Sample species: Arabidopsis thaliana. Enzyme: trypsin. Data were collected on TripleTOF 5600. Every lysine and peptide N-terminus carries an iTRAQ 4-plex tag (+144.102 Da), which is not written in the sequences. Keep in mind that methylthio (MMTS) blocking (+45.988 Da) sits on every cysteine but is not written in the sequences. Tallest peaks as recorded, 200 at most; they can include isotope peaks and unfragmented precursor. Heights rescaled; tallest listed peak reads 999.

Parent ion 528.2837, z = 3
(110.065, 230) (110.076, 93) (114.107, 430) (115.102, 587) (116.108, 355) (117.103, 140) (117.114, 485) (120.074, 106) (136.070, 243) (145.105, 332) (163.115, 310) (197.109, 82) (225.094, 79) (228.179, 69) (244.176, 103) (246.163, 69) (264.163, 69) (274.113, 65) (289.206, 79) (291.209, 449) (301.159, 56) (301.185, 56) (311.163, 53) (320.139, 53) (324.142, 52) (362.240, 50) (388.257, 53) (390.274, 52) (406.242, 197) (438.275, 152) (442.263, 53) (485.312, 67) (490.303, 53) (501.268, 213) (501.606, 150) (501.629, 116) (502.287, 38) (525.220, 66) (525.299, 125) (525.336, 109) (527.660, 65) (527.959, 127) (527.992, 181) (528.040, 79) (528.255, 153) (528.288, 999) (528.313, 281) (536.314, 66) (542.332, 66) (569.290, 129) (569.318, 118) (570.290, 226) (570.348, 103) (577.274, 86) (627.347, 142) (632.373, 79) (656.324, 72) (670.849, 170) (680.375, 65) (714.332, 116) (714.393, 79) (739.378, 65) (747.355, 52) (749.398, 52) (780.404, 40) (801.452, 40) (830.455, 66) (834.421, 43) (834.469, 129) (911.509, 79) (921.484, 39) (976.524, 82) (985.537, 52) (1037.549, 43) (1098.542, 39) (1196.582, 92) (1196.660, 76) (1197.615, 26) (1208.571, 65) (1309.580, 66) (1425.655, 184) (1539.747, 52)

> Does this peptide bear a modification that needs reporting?
None to report.

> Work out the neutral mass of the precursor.
1581.829 Da, calculated as (m/z − 1.00728) × 3.

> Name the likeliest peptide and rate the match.
VIQGYESHSFK (firm, 99%)

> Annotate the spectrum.
114.107,reporter
115.102,reporter
116.108,reporter
117.103,reporter
117.114,reporter
244.176,b1
291.209,y1
438.275,y2
485.312,b3
525.299,y3
542.332,b4
749.398,y5
834.421,b6
921.484,b7
1098.542,y8
1208.571,y9-H2O

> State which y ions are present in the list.
y1, y2, y3, y5 and y8.

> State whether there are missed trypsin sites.
None present.

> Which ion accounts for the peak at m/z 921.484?
At m/z 921.484 the ion is b7, which denotes the first 7 residues (VIQGYES), charge 1+.

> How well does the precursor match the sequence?
theoretical_mz=528.2871; error=-6.4 ppm.